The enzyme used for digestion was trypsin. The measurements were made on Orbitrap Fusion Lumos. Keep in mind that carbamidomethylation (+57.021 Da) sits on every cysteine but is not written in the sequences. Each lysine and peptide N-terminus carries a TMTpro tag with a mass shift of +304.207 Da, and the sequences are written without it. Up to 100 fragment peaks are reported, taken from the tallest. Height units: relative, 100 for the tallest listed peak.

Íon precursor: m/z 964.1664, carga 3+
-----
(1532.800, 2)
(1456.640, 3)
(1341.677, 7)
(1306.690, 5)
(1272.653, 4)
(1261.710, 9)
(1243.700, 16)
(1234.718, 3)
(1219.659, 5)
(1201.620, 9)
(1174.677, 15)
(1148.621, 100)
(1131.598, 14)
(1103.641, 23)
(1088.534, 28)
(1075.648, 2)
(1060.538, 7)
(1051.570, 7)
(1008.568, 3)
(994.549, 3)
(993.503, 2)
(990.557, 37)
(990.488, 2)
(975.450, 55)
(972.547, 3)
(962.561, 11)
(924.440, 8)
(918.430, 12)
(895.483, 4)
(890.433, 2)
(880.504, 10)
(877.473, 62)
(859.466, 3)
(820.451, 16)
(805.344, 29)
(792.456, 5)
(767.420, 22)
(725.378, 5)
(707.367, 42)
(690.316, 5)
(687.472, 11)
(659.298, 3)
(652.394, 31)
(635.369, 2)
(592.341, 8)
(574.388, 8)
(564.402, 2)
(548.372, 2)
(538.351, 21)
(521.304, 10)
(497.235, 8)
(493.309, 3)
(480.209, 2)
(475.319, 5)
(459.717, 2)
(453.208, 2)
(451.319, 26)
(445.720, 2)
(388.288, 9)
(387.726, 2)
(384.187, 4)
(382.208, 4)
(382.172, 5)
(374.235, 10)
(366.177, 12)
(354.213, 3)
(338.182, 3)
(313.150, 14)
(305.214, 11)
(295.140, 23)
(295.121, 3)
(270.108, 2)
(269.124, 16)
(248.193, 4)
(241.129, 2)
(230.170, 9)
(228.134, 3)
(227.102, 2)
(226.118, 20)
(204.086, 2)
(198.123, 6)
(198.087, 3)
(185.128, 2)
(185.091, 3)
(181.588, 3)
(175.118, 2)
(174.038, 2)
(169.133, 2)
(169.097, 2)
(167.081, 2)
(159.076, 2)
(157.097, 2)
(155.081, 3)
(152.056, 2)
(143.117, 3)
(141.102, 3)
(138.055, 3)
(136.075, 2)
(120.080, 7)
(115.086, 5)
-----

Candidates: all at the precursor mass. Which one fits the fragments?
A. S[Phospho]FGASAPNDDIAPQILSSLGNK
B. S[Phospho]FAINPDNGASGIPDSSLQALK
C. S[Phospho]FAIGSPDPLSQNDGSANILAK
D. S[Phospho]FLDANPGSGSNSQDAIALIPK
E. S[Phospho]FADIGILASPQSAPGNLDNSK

Answer: E
How many b and y ions match? 1 for A, 3 for B, 2 for C, 3 for D and 17 for E.

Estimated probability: 0.99
Labelled peaks: 451.319 = y1; 538.351 = y2; 652.394 = y3; 767.420 = y4; 880.504 = y5; 994.549 = y6; 1051.570 = y7; 1148.621 = y8; 1219.659 = y9; 1306.690 = y10; 690.316 = b3; 805.344 = b4; 918.430 = b5; 975.450 = b6; 1088.534 = b7; 1201.620 = b8; 1272.653 = b9; 635.369 = y3-NH3; 1131.598 = y8-NH3; 521.304 = b2-H3PO4; 592.341 = b3-H3PO4; 707.367 = b4-H3PO4; 820.451 = b5-H3PO4; 877.473 = b6-H3PO4; 990.557 = b7-H3PO4; 1103.641 = b8-H3PO4; 1174.677 = b9-H3PO4; 1261.710 = b10-H3PO4; 1341.677 = b10-H2O; 890.433 = a5; 1060.538 = a7; 141.102 = int(AP-CO); 155.081 = int(PG); 157.097 = int(SP-CO); 159.076 = int(AS); 167.081 = int(SP-H2O); 169.097 = int(AP); 185.091 = int(SP); 185.128 = int(LA); 198.123 = int(PQ-CO); 226.118 = int(PQ); 228.134 = int(NL); 269.124 = int(PGN); 295.140 = int(SPQ-H2O); 313.150 = int(SPQ); 382.208 = int(PGNL); 384.187 = int(ASPQ); 497.235 = int(PGNLD); 120.080 = imm. F; 305.214 = whole tag